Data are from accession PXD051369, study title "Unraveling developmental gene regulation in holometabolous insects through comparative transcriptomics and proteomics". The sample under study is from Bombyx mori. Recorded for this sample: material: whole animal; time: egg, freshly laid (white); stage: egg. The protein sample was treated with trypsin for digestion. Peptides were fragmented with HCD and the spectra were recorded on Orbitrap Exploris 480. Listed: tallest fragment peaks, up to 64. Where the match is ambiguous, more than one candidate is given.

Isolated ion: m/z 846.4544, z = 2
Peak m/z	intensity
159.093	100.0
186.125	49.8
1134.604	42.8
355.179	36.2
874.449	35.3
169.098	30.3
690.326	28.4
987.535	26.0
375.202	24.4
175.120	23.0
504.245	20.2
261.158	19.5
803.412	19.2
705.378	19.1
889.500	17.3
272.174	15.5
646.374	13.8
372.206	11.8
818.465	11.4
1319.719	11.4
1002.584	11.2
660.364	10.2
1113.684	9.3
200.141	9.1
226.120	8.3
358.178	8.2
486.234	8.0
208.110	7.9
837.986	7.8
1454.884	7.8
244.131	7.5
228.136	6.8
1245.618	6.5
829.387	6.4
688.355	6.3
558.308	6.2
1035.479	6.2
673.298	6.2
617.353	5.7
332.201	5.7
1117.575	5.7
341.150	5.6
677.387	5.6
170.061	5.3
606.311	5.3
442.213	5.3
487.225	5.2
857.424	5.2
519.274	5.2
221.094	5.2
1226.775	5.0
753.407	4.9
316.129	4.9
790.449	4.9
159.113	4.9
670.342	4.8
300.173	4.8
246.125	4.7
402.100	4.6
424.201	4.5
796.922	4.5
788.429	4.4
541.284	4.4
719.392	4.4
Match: VSWK[+57.0215]FIALWENNK [90%]
Molecular formula: C81H118N20O20 | Calculated mass: 1690.8831 Da | Mass error: +6.6 ppm | Bonds covered: 11 of 12 | Precursor neutral mass: 1690.894 Da | Stretches of unproven order: N12-K13
Fragment matches:
W immonium 159.093
y9 1134.604
b3-H2O 355.179
y7 874.449
b2-H2O 169.098
y5 690.326
y8 987.535
y3 375.202
y4 504.245
y2 261.158
y6 803.412
b5 705.378
b7 889.500
WK[+57.0215] internal 372.206
b6 818.465
y10 1319.719
b8 1002.584
y10²⁺ 660.364
y3-NH3 358.178
y4-H2O 486.234
y2-NH3 244.131
b5-NH3 688.355
b4 558.308
y5-NH3 673.298
FIA internal 332.201
y9-NH3 1117.575
a5 677.387
SWK[+57.0215]F internal 606.311
y7-NH3 857.424
WK[+57.0215]F internal 519.274
y11²⁺ 753.407
a2 159.113
LW internal 300.173
y12²⁺ 796.922
b4-NH3 541.284